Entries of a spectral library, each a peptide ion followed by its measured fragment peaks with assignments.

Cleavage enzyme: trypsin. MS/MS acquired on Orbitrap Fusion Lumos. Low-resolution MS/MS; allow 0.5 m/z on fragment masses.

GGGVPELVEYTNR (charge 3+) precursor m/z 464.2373
• 175.29 → 5.54 "y1"
• 199.21 → 10.27
• 227.19 → 19.57
• 243.22 → 14.87 "a4"
• 244.35 → 3.90
• 271.18 → 7.43
• 289.25 → 6.96 "y2"
• 323.62 → 4.58
• 340.30 → 19.43 "a5"
• 356.25 → 5.47
• 363.90 → 8.91
• 373.28 → 3.91 "y3-NH3"
• 378.60 → 4.36
• 384.30 → 3.72
• 385.52 → 5.99
• 390.28 → 17.71 "y3"
• 393.26 → 3.80
• 402.36 → 3.98
• 411.33 → 4.35
• 415.72 → 3.60
• 436.28 → 5.23
• 439.33 → 6.82
• 442.32 → 4.01
• 446.32 → 4.58
• 451.24 → 10.56
• 455.46 → 4.49
• 469.29 → 5.47
• 473.35 → 5.38
• 497.33 → 12.21 "b6"
• 511.27 → 5.47
• 513.40 → 6.74
• 522.35 → 8.69
• 524.63 → 4.96
• 530.33 → 24.19
• 536.37 → 5.27
• 551.69 → 6.62
• 553.36 → 54.39 "y4"
• 554.36 → 9.27 "y4 13C"
• 561.04 → 15.34 "y9++"
• 568.31 → 7.50
• 573.40 → 8.18
• 577.39 → 4.58
• 582.39 → 16.10
• 583.55 → 5.54
• 586.31 → 4.20
• 592.33 → 5.39 "b7-H2O"
• 610.39 → 21.68 "b7 or y10++"
• 629.44 → 10.32
• 639.51 → 19.12
• 664.33 → 15.65 "y5-H2O"
• 667.42 → 34.08 "y12++"
• 676.40 → 4.43
• 682.30 → 100.00 "y5"
• 685.36 → 3.59
• 702.40 → 21.70
• 709.40 → 4.75 "b8"
• 726.42 → 17.59
• 781.41 → 35.89 "y6"
• 798.45 → 4.02
• 804.45 → 3.94
• 814.42 → 7.84
• 894.50 → 29.44 "y7"
• 901.57 → 5.72
• 1023.55 → 14.04 "y8"
Match confidence: firm

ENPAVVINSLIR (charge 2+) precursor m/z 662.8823
• 169.21 → 6.26
• 226.20 → 4.86 "b2-H2O"
• 244.18 → 7.61 "b2"
• 268.24 → 8.87
• 323.28 → 8.69 "b3-H2O"
• 367.31 → 7.79
• 384.32 → 4.01
• 394.26 → 16.52 "b4-H2O"
• 395.37 → 5.95
• 401.39 → 4.04 "y3"
• 412.25 → 8.72 "b4"
• 428.35 → 4.17
• 488.42 → 5.58 "y4"
• 493.35 → 7.37 "b5-H2O"
• 494.36 → 4.79
• 511.41 → 7.06 "b5"
• 515.42 → 4.37
• 524.44 → 6.25
• 529.34 → 4.49
• 532.53 → 5.71
• 541.63 → 39.99 "y10++"
• 547.42 → 5.47
• 581.57 → 5.97
• 592.43 → 4.90 "b6-H2O"
• 602.46 → 19.24 "y5"
• 610.46 → 5.19 "b6"
• 626.44 → 4.02
• 628.36 → 4.61
• 634.42 → 5.65
• 644.42 → 6.17
• 645.43 → 11.58
• 647.54 → 7.07
• 653.57 → 7.82
• 654.54 → 4.55
• 682.74 → 4.31
• 683.55 → 8.89
• 698.55 → 5.11 "y6-NH3"
• 705.70 → 4.32
• 715.53 → 50.49 "y6"
• 728.60 → 4.48
• 732.50 → 5.04
• 736.53 → 4.27
• 742.55 → 5.50
• 756.66 → 12.95
• 757.51 → 4.37
• 769.52 → 5.54
• 778.76 → 6.18
• 792.52 → 4.95
• 797.54 → 5.54 "y7-NH3"
• 802.53 → 4.70
• 814.61 → 100.00 "y7"
• 833.65 → 6.76
• 840.54 → 4.46
• 843.71 → 7.91
• 848.64 → 4.12
• 886.61 → 4.71
• 893.64 → 6.73
• 907.68 → 6.09
• 913.65 → 61.47 "y8"
• 956.54 → 5.19
• 984.66 → 24.17 "y9"
• 1033.65 → 4.80
• 1064.63 → 4.69
• 1081.72 → 47.75 "y10"
Match confidence: firm

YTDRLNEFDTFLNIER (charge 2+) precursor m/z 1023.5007
• 175.19 → 11.59 "y1"
• 417.35 → 3.52 "y3"
• 514.31 → 5.18 "y4-NH3"
• 519.31 → 6.00 "b4-NH3"
• 531.40 → 4.77 "y4"
• 536.36 → 8.14 "b4"
• 604.41 → 4.38
• 619.37 → 5.22
• 628.66 → 7.87
• 644.45 → 5.82 "y5"
• 666.32 → 3.41
• 687.71 → 3.54
• 746.38 → 3.42 "b6-NH3"
• 763.46 → 5.05 "b6"
• 775.50 → 3.99
• 791.52 → 7.21 "y6"
• 825.71 → 8.17
• 834.24 → 55.18 "y13++"
• 848.58 → 4.64
• 864.51 → 5.42 "a7"
• 874.59 → 6.32
• 883.20 → 4.28
• 892.56 → 84.23 "y7"
• 970.74 → 3.52
• 974.73 → 3.80
• 982.95 → 3.87
• 984.20 → 9.96
• 993.04 → 8.85
• 1001.64 → 34.67
• 1006.55 → 14.15
• 1007.57 → 6.30
• 1014.88 → 55.47 "precursor-H2O++"
• 1039.56 → 7.52 "b8"
• 1056.60 → 4.73
• 1082.59 → 5.40
• 1110.65 → 3.79
• 1136.55 → 6.32
• 1154.61 → 100.00 "y9"
• 1211.70 → 4.60
• 1237.61 → 6.28 "b10-H2O"
• 1255.67 → 13.64 "b10"
• 1265.72 → 6.29 "y10-H2O"
• 1267.82 → 3.58
• 1283.68 → 15.44 "y10"
• 1362.70 → 3.51
• 1374.73 → 6.81 "a11"
• 1380.73 → 7.87 "y11-NH3"
• 1384.75 → 3.46 "b11-H2O"
• 1397.70 → 32.32 "y11"
• 1402.68 → 14.86 "b11"
• 1408.71 → 3.79
• 1487.78 → 9.58 "a12"
• 1492.81 → 5.12 "y12-H2O"
• 1510.79 → 25.17 "y12"
• 1515.72 → 11.72 "b12"
• 1532.76 → 3.79
• 1601.86 → 3.64 "a13"
• 1629.76 → 17.92 "b13"
• 1714.88 → 5.36 "a14"
• 1741.99 → 5.81
• 1764.88 → 5.02 "y14-NH3"
• 1843.92 → 10.72 "a15"
• 1871.90 → 26.93 "b15"
• 1889.90 → 6.34
Match confidence: firm